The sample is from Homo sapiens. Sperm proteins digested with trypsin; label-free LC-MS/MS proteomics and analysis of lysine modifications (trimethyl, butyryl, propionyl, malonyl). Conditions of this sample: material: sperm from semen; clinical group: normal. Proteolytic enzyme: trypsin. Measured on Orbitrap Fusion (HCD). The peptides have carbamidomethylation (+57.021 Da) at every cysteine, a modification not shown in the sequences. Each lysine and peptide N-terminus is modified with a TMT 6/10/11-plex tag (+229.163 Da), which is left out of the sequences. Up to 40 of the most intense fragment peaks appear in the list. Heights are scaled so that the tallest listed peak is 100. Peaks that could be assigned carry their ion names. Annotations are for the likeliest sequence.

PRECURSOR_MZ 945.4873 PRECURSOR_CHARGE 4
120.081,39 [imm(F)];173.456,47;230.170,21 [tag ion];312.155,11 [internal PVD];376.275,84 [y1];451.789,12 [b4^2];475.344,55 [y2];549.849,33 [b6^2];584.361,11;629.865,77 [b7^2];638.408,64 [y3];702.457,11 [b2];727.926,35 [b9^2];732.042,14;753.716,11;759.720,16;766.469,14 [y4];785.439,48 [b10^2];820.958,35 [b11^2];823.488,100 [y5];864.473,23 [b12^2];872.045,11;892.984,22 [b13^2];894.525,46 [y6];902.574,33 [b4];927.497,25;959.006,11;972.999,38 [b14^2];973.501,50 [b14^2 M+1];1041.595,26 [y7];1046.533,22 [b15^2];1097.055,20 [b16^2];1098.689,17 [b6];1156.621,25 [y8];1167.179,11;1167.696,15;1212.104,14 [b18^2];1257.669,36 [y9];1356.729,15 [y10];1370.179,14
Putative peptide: KDSLPVCPVDASGCFTTEVTDFAGQYVK [99%]
Modified residues: only the fixed ones; Elemental formula: C159[13C]12H267N36[15N]3O52S2; Precursor mass error: -0.0 ppm; Matched intensity: 85%; Bond coverage: 22 of 27; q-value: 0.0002; Protein match: Isoleucine--tRNA ligase, cytoplasmic (IARS1, P41252); Residues: 344-371; Organism: Homo sapiens